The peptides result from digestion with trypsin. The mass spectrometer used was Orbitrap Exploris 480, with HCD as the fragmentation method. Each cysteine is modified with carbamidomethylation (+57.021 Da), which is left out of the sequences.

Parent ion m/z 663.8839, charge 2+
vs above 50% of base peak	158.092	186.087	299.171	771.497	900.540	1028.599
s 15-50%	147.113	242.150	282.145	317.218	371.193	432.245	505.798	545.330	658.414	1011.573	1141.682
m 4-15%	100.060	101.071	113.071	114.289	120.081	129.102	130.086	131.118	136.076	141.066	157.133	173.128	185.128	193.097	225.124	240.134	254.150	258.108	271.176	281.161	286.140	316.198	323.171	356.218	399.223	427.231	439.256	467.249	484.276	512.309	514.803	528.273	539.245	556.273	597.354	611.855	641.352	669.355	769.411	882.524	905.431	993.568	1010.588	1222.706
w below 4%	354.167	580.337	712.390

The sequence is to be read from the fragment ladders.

Given a precursor m/z of 663.8839 and a charge of 2+, the neutral mass equals 1325.753 Da.

y fragments, read from the C-terminus, starting with one water and one proton (19.018):
y1 147.113: +128.095 = K
y3 317.218: +170.105 = possibly A + V, or G + L/I
y4 432.245: +115.027 = D
y5 545.330: +113.085 = L/I
y6 658.414: +113.084 = L/I
y7 771.497: +113.083 = L/I
y8 900.540: +129.043 = E
y9 1028.599: +128.059 = Q
y10 1141.682: +113.083 = L/I
The whole peptide (MH+) lies 185.08 above the last y ion, matching possibly A + N, or G + Q

b ladder as read from the N-terminus, with a proton (1.007) as the base:
b2 186.087: +185.080 = possibly A + N, or G + Q
b3 299.171: +113.084 = L/I
b4 427.231: +128.060 = Q
b5 556.273: +129.042 = E
b6 669.355: +113.082 = L/I

These singly charged ions give only part of the sequence: [185.080 Da]LQELLLD[170.105 Da]K. Read L as L or I.

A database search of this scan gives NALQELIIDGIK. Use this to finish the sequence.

Gap 185.080 -> NA (185.080)
Gap 170.105 -> GI (170.106)
The peptide's calculated mass is 1325.755 Da.

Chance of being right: 99%
Explained peaks: 147.113 -> y1 | 317.218 -> y3 | 432.245 -> y4 | 545.330 -> y5 | 658.414 -> y6 | 771.497 -> y7 | 900.540 -> y8 | 1028.599 -> y9 | 514.803 -> y9(2+) | 1141.682 -> y10 | 186.087 -> b2 | 299.171 -> b3 | 427.231 -> b4 | 556.273 -> b5 | 669.355 -> b6 | 129.102 -> y1-18 | 130.086 -> y1-17 | 882.524 -> y8-18 | 1010.588 -> y9-18 | 1011.573 -> y9-17 | 505.798 -> y9-18(2+) | 281.161 -> b3-18 | 282.145 -> b3-17 | 539.245 -> b5-17 | 158.092 -> a2 | 271.176 -> a3 | 157.133 -> internal AL-28 | 185.128 -> internal AL | 242.150 -> internal LQ | 258.108 -> internal QE | 286.140 -> internal IDG | 356.218 -> internal ELI | 371.193 -> internal LQE | 399.223 -> internal IIDG | 484.276 -> internal LQEL | 101.071 -> imm Q